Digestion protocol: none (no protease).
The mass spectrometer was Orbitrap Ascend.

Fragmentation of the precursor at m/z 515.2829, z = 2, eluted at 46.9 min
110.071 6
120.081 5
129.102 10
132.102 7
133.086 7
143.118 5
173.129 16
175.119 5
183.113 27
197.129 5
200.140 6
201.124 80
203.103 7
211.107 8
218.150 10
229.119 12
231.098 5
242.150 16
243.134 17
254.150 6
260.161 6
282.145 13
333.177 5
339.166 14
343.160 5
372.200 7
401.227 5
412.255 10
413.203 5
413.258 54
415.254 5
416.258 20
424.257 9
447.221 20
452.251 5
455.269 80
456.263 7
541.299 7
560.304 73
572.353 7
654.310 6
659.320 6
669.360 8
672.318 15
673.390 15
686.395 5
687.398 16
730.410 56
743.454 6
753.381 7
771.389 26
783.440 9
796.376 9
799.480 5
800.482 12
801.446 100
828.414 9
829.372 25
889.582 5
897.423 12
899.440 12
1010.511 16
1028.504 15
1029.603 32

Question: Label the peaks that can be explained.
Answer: 801.446 = y8, 201.124 = a2, 560.304 = y5, 730.410 = y7, 447.221 = y4, 242.150 = internal AGI, 673.390 = y6, 339.166 = b4-H2O, 282.145 = b3-H2O, 229.119 = b2, 129.102 = y1-H2O, 218.150 = y2, 783.440 = y8-H2O, 211.107 = b2-H2O, 200.140 = y2-H2O, 333.177 = y3, 452.251 = b5-H2O, 401.227 = y8 2+, 343.160 = internal IND

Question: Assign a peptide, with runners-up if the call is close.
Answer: EVAGIINDAK 0.99

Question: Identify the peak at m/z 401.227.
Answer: m/z 401.227 is labelled y8 2+, which refers to the last 8 residues (AGIINDAK), charge 2+.

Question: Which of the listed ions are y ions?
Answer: y2, y3, y4, y5, y6, y7 and y8.